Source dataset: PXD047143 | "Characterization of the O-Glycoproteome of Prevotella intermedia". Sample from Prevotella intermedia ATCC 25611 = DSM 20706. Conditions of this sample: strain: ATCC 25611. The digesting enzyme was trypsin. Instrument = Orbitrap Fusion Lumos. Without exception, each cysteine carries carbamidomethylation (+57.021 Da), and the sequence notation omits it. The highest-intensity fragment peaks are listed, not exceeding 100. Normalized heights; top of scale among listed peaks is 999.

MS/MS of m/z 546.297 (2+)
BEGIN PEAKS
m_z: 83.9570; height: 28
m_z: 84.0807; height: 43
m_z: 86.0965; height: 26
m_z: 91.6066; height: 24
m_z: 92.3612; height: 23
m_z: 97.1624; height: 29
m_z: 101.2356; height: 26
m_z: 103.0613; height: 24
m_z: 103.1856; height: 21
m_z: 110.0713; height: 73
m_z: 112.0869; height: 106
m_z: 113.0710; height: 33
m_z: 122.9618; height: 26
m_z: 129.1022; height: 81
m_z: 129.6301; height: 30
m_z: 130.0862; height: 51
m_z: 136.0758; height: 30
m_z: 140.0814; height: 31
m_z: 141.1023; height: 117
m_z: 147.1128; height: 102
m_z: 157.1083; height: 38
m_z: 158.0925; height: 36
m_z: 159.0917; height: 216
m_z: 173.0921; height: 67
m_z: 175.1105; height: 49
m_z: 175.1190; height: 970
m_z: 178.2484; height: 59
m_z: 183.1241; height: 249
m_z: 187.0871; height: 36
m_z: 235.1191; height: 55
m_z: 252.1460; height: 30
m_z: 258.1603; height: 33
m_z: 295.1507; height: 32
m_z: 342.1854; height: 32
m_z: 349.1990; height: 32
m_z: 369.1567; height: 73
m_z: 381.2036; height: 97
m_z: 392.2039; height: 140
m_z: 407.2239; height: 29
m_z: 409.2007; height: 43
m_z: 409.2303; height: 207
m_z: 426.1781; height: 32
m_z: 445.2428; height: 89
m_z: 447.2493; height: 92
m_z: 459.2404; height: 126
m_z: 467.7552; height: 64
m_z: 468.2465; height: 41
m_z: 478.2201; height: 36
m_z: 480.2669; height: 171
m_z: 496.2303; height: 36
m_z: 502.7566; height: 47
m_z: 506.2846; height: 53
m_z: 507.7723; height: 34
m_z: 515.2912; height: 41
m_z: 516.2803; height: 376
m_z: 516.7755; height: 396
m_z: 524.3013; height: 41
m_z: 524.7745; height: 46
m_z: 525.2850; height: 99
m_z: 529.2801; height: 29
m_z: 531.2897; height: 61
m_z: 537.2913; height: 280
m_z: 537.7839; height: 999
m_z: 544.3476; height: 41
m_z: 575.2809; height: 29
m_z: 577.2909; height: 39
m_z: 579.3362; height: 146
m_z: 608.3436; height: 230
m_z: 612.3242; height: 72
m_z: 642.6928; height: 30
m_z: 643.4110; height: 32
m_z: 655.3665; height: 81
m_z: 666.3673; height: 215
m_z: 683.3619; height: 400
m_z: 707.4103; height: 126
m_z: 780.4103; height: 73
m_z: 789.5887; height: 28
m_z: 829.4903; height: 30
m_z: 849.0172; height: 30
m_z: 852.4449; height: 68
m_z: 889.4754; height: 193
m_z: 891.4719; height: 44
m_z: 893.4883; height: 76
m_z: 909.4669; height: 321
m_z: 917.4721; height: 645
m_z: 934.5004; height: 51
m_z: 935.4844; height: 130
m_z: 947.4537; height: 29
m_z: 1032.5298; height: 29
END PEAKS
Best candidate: [Delta:H(2)C(2)]-RGWSVAPHR, probability 45%
Fragment matches: 110.07 [imm. H]; 112.09 [imm. R-NH3]; 157.11 [y1-H2O]; 158.09 [y1-NH3]; 159.09 [imm. W]; 175.12 [y1]; 183.12 [b1]; 235.12 [int(PH)]; 295.15 [y2-NH3]; 342.19 [b6++]; 392.20 [y3-NH3]; 409.20 [b3-NH3]; 409.23 [y3]; 459.24 [b8++]; 480.27 [y4]; 496.23 [b4-NH3]; 537.29 [precursor-H2O++]; 537.78 [precursor-NH3++]; 579.34 [y5]; 612.32 [b5]; 655.37 [a6]; 666.37 [y6]; 683.36 [b6]; 780.41 [b7]; 852.44 [y7]; 889.48 [a8]; 909.47 [y8]; 917.47 [b8]